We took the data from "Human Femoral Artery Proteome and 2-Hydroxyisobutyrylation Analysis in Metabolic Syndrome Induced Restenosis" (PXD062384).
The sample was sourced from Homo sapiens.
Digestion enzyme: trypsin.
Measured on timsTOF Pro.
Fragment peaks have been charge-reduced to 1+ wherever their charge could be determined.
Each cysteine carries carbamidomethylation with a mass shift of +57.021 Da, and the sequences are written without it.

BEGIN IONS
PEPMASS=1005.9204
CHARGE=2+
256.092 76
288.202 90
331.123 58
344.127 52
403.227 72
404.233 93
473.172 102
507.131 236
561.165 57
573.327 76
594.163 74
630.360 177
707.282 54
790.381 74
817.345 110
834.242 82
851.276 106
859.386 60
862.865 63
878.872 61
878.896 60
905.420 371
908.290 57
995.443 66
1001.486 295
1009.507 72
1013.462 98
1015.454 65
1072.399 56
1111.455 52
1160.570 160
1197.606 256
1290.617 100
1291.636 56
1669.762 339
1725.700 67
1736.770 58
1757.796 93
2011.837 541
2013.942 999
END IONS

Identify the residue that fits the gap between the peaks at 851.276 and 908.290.
The gap comes to 57.014. The residue that fits is glycine (G), residue mass 57.021.

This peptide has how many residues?
18 residues long.

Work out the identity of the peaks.
905.420: y8
507.131: b4
630.360: y6
1160.570: y11
851.276: b7
288.202: y2
834.242: b7-NH3
573.327: y5
594.163: b5
790.381: y7
403.227: y3
859.386: y16-H2O++
908.290: b8

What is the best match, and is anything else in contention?
DCACSQEGVVDCGGIDLR
How sure: 0.99

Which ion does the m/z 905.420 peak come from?
The peak at m/z 905.420 belongs to y8, i.e. the last 8 residues (DCGGIDLR), charge 1+.

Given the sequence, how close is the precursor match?
The m/z calculates to 1005.9193, so the error is +1.1 ppm.

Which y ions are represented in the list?
y2, y3, y5, y6, y7, y8 and y11.

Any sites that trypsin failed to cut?
No.